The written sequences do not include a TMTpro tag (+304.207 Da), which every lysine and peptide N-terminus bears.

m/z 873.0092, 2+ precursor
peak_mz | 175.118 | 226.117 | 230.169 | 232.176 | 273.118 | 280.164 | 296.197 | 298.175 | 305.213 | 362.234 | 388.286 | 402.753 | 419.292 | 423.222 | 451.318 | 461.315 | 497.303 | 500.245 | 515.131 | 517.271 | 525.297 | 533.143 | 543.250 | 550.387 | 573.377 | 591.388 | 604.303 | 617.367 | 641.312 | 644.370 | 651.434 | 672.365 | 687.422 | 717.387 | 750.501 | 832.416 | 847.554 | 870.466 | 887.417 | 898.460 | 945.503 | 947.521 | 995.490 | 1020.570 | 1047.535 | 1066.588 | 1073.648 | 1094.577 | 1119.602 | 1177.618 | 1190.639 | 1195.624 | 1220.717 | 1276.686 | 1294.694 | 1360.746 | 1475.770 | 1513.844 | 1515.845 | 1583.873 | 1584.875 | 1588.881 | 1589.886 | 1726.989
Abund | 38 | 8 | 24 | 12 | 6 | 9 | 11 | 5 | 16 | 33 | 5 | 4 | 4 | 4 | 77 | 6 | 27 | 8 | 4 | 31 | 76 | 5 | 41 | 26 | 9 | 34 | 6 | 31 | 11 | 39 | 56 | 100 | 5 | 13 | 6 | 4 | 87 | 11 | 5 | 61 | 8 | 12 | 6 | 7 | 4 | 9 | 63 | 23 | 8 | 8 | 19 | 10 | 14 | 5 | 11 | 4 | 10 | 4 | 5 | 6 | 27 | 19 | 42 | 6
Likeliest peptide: GYFPEPVTVK - very high
Formula: C71[13C]14H131N13[15N]4O21
Theoretical neutral mass: 1744.0057 Da
Backbone bonds with an ion: 8 of 9
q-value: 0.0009
Fragment matches:
m/z 451.318: y1
m/z 550.387: y2
m/z 651.434: y3
m/z 750.501: y4
m/z 847.554: y5
m/z 1073.648: y7
m/z 1220.717: y8
m/z 362.234: b1
m/z 525.297: b2
m/z 672.365: b3
m/z 898.460: b5
m/z 1094.577: b7
m/z 1195.624: b8
m/z 1294.694: b9
m/z 1177.618: b8-H2O
m/z 1276.686: b9-H2O
m/z 497.303: a2
m/z 644.370: a3
m/z 870.466: a5
m/z 1066.588: a7
m/z 280.164: internal-PVT-H2O
m/z 298.175: internal-PVT
m/z 423.222: internal-PEPV
m/z 305.213: intact tag

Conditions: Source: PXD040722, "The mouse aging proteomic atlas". The sample was sourced from Mus musculus. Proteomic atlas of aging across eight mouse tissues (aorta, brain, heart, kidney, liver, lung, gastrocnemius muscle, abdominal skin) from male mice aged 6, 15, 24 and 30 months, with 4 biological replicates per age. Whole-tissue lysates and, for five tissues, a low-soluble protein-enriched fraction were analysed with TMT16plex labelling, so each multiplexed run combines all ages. Experimental condition: strain: C57BL/6J; genotype: wild type; mixed in run: ages 6, 15, 24 and 30 months. The enzyme used for digestion was trypsin. These spectra were measured on Orbitrap Fusion Lumos.